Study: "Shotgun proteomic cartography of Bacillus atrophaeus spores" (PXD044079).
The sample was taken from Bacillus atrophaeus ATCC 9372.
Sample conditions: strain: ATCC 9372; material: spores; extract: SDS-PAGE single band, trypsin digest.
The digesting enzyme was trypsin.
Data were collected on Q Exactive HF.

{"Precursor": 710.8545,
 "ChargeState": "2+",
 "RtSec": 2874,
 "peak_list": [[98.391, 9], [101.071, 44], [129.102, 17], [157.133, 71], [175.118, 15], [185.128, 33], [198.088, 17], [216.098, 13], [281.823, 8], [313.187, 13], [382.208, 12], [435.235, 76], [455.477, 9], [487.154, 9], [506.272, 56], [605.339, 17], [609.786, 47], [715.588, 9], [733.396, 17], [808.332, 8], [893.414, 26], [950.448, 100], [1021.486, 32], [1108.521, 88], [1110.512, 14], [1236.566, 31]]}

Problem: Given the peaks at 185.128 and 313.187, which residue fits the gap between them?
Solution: The difference is 128.059, which corresponds to glutamine (Q), residue mass 128.059.

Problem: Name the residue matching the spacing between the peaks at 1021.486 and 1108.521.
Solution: The residue mass of serine (S) is 87.032, which matches the gap of 87.035.

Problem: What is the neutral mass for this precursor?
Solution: 1419.694 Da = 2 × (m/z − 1.00728).

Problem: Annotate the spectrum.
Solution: [(175.118, "y1 +R"), (435.235, "y3 +PY"), (506.272, "y4 +A"), (605.339, "y5 +V"), (733.396, "y6 +Q"), (950.448, "y8 +GC[Carbamidomethyl]"), (1021.486, "y9 +A"), (1108.521, "y10 +S"), (1236.566, "y11 +Q"), (185.128, "b2 +AI"), (313.187, "b3 +Q"), (609.786, "y11-H2O^2"), (382.208, "b4-H2O"), (157.133, "a2"), (198.088, "int(QS-H2O)"), (216.098, "int(QS)"), (101.071, "immonium Q")]

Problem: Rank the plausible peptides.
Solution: AIQSAGC[Carbamidomethyl]QVAPYR (0.99)

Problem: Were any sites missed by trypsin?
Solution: Count: 0.

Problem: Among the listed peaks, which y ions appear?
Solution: y1, y3, y4, y5, y6, y8, y9, y10 and y11.

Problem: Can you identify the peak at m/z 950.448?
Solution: m/z 950.448 represents y8, namely the last 8 residues (GCQVAPYR), charge 1+.

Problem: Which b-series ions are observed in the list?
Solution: b2 and b3.